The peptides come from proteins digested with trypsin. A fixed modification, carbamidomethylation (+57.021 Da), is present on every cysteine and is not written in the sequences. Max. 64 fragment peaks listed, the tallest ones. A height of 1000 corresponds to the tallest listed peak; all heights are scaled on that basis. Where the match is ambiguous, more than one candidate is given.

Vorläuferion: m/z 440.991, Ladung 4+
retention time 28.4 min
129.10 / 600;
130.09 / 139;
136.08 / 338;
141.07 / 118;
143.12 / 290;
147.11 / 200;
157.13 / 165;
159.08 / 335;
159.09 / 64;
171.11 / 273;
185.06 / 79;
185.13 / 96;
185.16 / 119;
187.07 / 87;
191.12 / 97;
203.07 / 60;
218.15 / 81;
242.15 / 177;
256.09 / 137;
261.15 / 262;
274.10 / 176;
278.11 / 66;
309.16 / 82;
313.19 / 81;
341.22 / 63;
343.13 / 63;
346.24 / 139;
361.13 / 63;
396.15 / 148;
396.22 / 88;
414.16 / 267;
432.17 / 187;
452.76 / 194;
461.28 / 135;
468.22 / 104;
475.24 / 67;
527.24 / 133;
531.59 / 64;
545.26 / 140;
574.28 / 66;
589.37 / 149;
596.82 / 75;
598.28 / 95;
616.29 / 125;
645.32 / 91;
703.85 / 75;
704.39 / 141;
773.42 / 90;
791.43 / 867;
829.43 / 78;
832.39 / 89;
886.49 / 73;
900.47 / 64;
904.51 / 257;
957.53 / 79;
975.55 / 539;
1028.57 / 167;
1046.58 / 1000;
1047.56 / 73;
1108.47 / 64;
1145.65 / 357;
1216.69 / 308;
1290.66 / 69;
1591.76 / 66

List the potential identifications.
- SADSALAVAAISDKDKAK (0.99)

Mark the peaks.
y_1-H2O+ at 129.10 | y_1-NH3+ at 130.09 | b_2-H2O+ at 141.07 | int AV-CO at 143.12 | y_1+ at 147.11 | int AL-CO at 157.13 | b_2+ at 159.08 | int AV at 171.11 | int DS-H2O at 185.06 | int AL at 185.13 | int AD at 187.07 | int DS at 203.07 | y_2+ at 218.15 | int AVA at 242.15 | b_3-H2O+ at 256.09 | b_3+ at 274.10 | int AVAA at 313.19 | b_4-H2O+ at 343.13 | y_3+ at 346.24 | b_4+ at 361.13 | y_7++ at 396.22 | b_5-H2O+ at 414.16 | b_5+ at 432.17 | y_8++ at 452.76 | y_4+ at 461.28 | b_6-H2O+ at 527.24 | b_6+ at 545.26 | y_5+ at 589.37 | b_7-H2O+ at 598.28 | b_7+ at 616.29 | y_6+ at 704.39 | y_7-H2O+ at 773.42 | y_7+ at 791.43 | y_8-H2O+ at 886.49 | y_8+ at 904.51 | y_9-H2O+ at 957.53 | y_9+ at 975.55 | y_10-H2O+ at 1028.57 | y_10+ at 1046.58 | y_11+ at 1145.65 | y_12+ at 1216.69